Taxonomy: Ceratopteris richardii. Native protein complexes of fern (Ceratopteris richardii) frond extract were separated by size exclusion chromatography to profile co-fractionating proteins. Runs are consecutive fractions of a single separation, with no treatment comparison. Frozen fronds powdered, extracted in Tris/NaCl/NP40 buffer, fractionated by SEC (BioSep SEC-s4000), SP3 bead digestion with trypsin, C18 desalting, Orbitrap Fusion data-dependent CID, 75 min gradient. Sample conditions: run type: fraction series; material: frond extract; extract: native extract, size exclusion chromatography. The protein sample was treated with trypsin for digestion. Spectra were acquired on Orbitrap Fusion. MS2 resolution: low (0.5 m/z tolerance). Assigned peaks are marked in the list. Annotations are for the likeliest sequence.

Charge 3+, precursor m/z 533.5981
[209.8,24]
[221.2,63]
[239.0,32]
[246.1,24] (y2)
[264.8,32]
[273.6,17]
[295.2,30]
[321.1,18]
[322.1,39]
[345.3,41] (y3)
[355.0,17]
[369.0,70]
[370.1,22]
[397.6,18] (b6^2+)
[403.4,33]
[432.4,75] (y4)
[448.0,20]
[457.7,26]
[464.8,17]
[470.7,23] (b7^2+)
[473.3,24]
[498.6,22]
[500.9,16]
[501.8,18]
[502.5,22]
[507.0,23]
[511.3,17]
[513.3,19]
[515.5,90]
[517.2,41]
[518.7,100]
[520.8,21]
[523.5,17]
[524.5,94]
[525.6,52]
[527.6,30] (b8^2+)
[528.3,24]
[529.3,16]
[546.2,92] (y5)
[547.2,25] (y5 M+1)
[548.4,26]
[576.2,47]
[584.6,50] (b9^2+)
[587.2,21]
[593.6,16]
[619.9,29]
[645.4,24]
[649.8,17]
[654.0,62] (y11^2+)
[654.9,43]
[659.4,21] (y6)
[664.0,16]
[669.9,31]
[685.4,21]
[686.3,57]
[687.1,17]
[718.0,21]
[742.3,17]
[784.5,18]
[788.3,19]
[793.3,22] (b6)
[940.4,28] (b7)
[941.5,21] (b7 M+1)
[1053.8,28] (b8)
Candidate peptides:
1. YENKEEFLNSVAR	0.99
Modified residues: none
Precursor error: -0.7 ppm
Explained intensity: 27%
Bond coverage: 7 of 12
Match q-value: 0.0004
Residues the ladder does not order: Y1-E2, N3-E6, A12-R13